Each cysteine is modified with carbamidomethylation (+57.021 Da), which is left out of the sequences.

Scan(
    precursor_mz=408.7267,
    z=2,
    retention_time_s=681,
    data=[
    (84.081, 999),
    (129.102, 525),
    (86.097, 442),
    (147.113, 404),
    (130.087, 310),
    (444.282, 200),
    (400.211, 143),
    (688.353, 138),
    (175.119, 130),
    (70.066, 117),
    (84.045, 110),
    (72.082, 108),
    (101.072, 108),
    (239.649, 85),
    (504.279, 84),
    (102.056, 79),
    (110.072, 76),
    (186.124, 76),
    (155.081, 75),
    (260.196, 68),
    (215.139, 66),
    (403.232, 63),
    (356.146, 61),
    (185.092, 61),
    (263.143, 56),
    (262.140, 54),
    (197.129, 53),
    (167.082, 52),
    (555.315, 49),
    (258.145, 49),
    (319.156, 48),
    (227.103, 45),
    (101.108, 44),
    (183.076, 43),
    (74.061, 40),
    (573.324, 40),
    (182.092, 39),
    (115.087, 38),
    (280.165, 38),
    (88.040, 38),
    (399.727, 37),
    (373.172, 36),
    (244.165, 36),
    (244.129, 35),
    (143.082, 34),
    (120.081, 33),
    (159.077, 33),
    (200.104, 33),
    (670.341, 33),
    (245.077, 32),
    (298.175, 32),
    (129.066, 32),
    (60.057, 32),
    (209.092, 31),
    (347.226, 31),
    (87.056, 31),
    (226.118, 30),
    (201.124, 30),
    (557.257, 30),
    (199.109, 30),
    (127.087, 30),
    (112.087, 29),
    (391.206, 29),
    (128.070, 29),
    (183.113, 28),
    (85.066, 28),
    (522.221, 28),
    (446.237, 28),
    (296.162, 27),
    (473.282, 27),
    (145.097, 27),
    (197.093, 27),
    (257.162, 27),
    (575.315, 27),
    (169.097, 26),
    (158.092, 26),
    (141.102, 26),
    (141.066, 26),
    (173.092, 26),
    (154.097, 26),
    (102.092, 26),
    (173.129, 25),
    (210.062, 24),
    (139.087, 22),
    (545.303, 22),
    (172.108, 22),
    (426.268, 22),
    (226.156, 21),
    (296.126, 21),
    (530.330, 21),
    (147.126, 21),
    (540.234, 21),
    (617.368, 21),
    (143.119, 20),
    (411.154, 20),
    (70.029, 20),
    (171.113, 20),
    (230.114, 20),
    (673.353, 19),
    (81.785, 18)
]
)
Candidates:
  KDEPSLK (prob. 0.85)
Formula: C35H61N9O13; Bond coverage: 6 of 6; Residues whose order the peaks leave open: none
Fragment annotation:
147.113 y1
260.196 y2
347.226 y3
444.282 y4
573.324 y5
688.353 y6
244.129 b2
373.172 b3
557.257 b5
670.341 b6
129.102 y1-H2O
130.087 y1-NH3
426.268 y4-H2O
555.315 y5-H2O
226.118 b2-H2O
227.103 b2-NH3
356.146 b3-NH3
540.234 b5-NH3
101.108 a1
400.211 precursor-NH3++
280.165 PSL-H2O internal
298.175 PSL internal
70.066 Imm-P
84.045 Imm-E-H2O
84.081 Imm-K-NH3
86.097 Imm-L/I
88.040 Imm-D
102.056 Imm-E

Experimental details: The study's record names Caenorhabditis elegans and Homo sapiens. Proteolysis: trypsin. Instrument and fragmentation method: Q Exactive HF, HCD.